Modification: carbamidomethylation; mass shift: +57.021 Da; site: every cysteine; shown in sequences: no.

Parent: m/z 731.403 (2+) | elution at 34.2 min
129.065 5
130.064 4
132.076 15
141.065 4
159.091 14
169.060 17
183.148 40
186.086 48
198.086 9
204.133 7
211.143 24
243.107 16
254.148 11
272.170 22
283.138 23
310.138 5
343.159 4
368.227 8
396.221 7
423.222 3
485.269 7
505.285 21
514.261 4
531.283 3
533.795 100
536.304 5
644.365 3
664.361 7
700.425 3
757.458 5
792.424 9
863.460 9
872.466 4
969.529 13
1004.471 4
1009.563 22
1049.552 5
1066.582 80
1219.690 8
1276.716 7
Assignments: no ion series assigned
Top candidate: none found

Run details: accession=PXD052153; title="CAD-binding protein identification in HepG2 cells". The sample was sourced from Homo sapiens. The sample: strain: HepG2; material: cell lysate; genotype: stable expression of FLAG-tagged CAD; treatment: pull-down with bait FLAG-CAD; extract: anti-FLAG M2 affinity purification, on-bead tryptic digest. The protease here was trypsin. Acquisition: HCD on Q Exactive.